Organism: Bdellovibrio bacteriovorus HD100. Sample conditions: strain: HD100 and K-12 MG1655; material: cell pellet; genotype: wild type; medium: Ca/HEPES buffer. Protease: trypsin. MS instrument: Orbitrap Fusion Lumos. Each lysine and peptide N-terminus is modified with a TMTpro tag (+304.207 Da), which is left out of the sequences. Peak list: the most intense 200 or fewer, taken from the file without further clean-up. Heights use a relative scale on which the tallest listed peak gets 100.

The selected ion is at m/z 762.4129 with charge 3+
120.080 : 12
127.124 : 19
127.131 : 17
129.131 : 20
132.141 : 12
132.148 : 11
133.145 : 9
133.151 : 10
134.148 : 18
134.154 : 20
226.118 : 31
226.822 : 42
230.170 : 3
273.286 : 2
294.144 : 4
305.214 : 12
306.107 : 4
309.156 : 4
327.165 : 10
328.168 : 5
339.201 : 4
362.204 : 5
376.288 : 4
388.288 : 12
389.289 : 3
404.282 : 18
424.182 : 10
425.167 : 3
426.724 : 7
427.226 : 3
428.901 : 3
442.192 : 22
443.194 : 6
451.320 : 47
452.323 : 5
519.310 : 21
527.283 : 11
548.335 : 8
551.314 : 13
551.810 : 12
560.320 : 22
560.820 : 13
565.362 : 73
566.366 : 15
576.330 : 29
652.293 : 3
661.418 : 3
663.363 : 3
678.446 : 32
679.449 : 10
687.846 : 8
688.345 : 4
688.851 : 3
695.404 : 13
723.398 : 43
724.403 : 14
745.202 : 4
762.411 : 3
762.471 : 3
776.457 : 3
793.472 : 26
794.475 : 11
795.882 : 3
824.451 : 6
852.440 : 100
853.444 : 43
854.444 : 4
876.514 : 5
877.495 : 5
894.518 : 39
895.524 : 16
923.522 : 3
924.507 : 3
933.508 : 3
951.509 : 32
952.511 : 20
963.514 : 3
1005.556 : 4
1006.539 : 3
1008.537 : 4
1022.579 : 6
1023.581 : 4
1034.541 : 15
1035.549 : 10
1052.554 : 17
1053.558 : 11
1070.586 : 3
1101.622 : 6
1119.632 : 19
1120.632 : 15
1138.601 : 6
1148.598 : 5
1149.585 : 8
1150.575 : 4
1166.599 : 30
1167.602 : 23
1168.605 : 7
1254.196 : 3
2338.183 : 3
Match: VDGFEVTNPQTDLNK [0.99]
PTMs: only the fixed ones
Precursor error: -1.2 ppm
Source protein: Similar to amino acid ABC transporter, ATP-binding protein (glnQ, Q6MPM5)
Protein positions: 60-74
Taxon: Bdellovibrio bacteriovorus
Measured neutral mass: 2284.217 Da
Residues whose order the peaks leave open: none
Peak annotations: imm(F) (120.08), reporter ion (127.12), reporter ion (127.13), reporter ion (129.13), reporter ion (132.14), reporter ion (132.15), reporter ion (133.15), reporter ion (133.15), reporter ion (134.15), reporter ion (134.15), PQ internal (226.12), whole tag (305.21), PQT-H2O internal (309.16), PQT internal (327.17), PQT internal 13C (328.17), a1 (376.29), b1 (404.28), PQTD internal (442.19), PQTD internal 13C (443.19), y1 (451.32), y1 13C (452.32), b2 (519.31), a3 (548.34), y7-H2O^2 (551.31), y7^2 (560.32), y7^2 13C (560.82), y2 (565.36), y2 13C (566.37), b3 (576.33), y3-NH3 (661.42), y3 (678.45), y3 13C (679.45), a4 (695.40), b4 (723.40), b4 13C (724.40), parent^3 (762.41), y4 (793.47), y4 13C (794.48), a5 (824.45), b5 (852.44), b5 13C (853.44), b5 13C2 (854.44), y5-H2O (876.51), y5-NH3 (877.50), y5 (894.52), y5 13C (895.52), b6 (951.51), b6 13C (952.51), y6-NH3 (1005.56), y6 (1022.58), y6 13C (1023.58), b7-H2O (1034.54), b7-H2O 13C (1035.55), b7 (1052.55), b7 13C (1053.56), y7-H2O (1101.62), y7 (1119.63), y7 13C (1120.63), a8 (1138.60), b8-H2O (1148.60), b8 (1166.60), b8 13C (1167.60), b8 13C2 (1168.61)